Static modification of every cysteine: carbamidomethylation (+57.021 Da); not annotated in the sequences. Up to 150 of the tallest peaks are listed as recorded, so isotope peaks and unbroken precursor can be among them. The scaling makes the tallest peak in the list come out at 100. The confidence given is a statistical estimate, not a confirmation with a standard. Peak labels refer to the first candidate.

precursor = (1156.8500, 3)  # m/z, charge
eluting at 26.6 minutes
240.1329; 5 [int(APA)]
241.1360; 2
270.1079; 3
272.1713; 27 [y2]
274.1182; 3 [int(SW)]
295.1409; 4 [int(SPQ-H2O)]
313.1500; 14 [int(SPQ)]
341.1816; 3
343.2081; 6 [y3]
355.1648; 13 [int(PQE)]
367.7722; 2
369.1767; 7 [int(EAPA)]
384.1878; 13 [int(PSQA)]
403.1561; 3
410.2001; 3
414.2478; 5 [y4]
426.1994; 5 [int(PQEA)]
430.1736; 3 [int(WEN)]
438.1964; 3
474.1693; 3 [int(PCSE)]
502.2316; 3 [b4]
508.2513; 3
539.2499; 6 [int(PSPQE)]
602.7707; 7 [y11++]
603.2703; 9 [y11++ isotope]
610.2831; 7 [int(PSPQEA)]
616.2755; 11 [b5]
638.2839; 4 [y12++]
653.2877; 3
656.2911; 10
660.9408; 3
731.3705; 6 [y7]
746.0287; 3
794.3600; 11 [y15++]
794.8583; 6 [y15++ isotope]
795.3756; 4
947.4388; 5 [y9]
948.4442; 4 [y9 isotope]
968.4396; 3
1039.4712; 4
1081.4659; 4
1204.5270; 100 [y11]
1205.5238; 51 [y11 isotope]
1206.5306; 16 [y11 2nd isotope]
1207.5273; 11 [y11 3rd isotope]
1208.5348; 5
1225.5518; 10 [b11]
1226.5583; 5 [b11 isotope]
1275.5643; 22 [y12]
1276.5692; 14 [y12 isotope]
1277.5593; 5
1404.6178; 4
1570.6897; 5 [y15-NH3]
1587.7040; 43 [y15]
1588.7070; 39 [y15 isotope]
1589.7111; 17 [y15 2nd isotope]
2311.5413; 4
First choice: VSWENPSPQEAPAAESAEPSQAPCSETSEAAPR picked at isotope +1 (fairly confident, 90%)
Mods: only the fixed ones | Elemental formula: C144H219N41O57S | Calculated monoisotopic mass: 3466.5219 Da | Bond coverage: 11 of 32 | From protein: Pleckstrin homology domain-containing family O member 2 (PLEKHO2, Q8TD55) | Residues: 272-304 | Species: Homo sapiens

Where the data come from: This sample is of Homo sapiens origin. Peptides were generated by digestion with trypsin. Dissociation method: HCD.